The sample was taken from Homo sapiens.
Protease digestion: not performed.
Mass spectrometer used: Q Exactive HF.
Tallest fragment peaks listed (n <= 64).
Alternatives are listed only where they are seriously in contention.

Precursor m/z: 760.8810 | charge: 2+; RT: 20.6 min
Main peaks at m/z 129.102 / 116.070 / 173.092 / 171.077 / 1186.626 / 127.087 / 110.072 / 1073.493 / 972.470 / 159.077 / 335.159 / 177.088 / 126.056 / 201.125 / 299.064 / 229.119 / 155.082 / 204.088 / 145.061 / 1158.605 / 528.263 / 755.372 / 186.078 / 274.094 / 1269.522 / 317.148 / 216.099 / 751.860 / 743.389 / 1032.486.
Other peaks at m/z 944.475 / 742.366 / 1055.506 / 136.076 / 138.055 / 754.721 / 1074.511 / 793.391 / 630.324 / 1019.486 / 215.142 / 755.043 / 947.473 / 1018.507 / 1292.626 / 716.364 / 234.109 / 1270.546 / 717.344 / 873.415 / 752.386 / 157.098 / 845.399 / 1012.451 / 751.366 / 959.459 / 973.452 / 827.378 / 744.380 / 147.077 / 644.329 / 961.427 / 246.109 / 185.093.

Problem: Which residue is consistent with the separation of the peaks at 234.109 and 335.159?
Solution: The difference is 101.050, which corresponds to threonine (T), residue mass 101.048.

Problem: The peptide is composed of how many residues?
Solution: The peptide is 15 residues long.

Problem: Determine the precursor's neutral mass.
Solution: It is 1519.747 Da, since (m/z − 1.00728) × 2 gives that value.

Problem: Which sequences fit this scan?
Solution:
  VEGSTDRQVTITGSA, near certain

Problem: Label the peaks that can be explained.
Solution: y2 (177.088), y3 (234.109), y4 (335.159), y13 (1292.626), b2 (229.119), b8 (873.415), b9 (972.470), b11 (1186.626), b12++ (644.329), b14++ (716.364), y2-H2O (159.077), y3-H2O (216.099), y4-H2O (317.148), b10-H2O (1055.506), b10-H2O++ (528.263), a2 (201.125), internal-GST (246.109)

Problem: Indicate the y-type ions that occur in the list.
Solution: y2, y3, y4 and y13.